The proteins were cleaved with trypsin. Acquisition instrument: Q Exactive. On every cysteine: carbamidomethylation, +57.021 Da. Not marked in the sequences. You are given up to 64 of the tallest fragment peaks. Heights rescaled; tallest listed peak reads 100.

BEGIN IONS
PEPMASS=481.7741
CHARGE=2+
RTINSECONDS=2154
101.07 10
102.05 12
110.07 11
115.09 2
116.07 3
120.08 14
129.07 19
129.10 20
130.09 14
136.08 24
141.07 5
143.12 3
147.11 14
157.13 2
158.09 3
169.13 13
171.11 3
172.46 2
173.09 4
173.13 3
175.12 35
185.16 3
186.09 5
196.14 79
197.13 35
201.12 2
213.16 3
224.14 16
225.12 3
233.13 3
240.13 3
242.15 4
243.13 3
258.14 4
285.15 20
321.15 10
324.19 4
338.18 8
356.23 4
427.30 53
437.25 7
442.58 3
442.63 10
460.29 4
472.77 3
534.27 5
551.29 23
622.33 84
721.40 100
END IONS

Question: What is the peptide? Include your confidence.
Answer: QIVANVYR, 99%

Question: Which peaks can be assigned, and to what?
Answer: 175.12 (y1), 338.18 (y2), 437.25 (y3), 551.29 (y4), 622.33 (y5), 721.40 (y6), 242.15 (b2), 158.09 (y1-NH3), 321.15 (y2-NH3), 534.27 (y4-NH3), 224.14 (b2-H2O), 225.12 (b2-NH3), 324.19 (b3-NH3), 101.07 (a1), 472.77 (p-H2O++), 143.12 (int VA-CO), 171.11 (int VA), 185.16 (int IV-CO), 186.09 (int AN), 213.16 (int IV), 285.15 (int VAN), 136.08 (imm(Y))